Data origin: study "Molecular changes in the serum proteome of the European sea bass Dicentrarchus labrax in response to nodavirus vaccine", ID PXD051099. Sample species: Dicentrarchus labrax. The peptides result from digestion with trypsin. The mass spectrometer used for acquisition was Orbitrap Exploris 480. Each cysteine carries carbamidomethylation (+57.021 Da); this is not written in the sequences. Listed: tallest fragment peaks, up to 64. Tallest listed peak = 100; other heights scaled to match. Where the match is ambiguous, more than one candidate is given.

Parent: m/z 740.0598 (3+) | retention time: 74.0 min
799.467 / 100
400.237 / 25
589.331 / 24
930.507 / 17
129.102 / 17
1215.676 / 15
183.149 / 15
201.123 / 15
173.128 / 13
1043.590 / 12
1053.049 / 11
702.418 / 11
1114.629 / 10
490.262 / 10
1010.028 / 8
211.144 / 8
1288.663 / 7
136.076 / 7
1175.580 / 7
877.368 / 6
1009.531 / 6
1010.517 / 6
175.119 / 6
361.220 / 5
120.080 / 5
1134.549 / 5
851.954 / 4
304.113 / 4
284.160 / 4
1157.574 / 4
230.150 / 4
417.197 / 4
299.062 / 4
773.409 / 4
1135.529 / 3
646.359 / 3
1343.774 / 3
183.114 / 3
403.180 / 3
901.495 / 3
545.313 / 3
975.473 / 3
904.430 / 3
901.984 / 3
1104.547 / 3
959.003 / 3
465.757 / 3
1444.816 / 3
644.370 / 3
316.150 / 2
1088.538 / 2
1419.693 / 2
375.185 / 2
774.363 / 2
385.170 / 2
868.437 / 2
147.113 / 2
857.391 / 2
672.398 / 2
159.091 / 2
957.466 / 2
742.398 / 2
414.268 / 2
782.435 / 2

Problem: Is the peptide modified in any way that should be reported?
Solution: Yes. Present: deamidation on N4.

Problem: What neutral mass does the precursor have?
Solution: 2217.158 Da, calculated as (m/z − 1.00728) × 3.

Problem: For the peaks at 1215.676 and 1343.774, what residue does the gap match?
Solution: With a residue mass of 128.095, lysine (K) matches the gap of 128.098.

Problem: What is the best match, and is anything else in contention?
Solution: ISTN[Deamidated]VEETKTALMPIVESVR - 0.99

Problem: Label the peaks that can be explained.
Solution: 173.128 a2+ | 175.119 y1+ | 183.114 b2-H2O+ | 183.149 PI-CO internal | 201.123 b2+ | 211.144 PI internal | 230.150 TK internal | 284.160 b3-H2O+ | 304.113 STN[Deamidated] internal | 316.150 TN[Deamidated]V internal | 361.220 y3+ | 400.237 y7++ | 403.180 STN[Deamidated]V internal | 414.268 KTAL internal | 417.197 b4+ | 465.757 y8++ | 490.262 y4+ | 589.331 y5+ | 702.418 y6+ | 782.435 y7-NH3+ | 799.467 y7+ | 851.954 y15++ | 857.391 b8-H2O+ | 901.495 y16++ | 930.507 y8+ | 959.003 y17++ | 1009.531 y18++ | 1010.028 y18++ isotope | 1043.590 y9+ | 1053.049 y19++ | 1104.547 b10+ | 1114.629 y10+ | 1157.574 b11-H2O+ | 1175.580 b11+ | 1215.676 y11+ | 1288.663 b12+ | 1343.774 y12+ | 1419.693 b13+ | 1444.816 y13+